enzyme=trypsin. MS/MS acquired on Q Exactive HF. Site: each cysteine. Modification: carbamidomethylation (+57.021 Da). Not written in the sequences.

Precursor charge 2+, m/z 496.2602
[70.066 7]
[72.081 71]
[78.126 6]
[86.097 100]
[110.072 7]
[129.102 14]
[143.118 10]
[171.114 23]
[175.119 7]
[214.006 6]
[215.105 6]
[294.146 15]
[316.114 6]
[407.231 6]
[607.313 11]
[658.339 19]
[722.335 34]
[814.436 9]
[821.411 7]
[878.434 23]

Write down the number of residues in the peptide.
9 residues.

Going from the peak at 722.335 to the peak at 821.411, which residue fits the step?
Taking the difference yields 99.076, in agreement with valine (V), residue mass 99.068.

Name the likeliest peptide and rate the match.
- LGVDAELM[+15.9949]K (prob. 0.99)

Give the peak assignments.
- y2, 294.15
- y3, 407.23
- y5, 607.31
- y6, 722.34
- y7, 821.41
- y8, 878.43
- b2, 171.11
- y1-H2O, 129.10
- y6-CH4SO, 658.34
- y8-CH4SO, 814.44
- a2, 143.12
- internal-VD, 215.11
- internal-DAE, 316.11
- imm(V), 72.08
- imm(L/I), 86.10

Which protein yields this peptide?
Signal recognition particle protein (ffh, A0A2T7WBM3, Microbacterium testaceum), residues 199 to 207; it is shared, with other genes numbering 2.

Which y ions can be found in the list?
y2, y3, y5, y6, y7 and y8.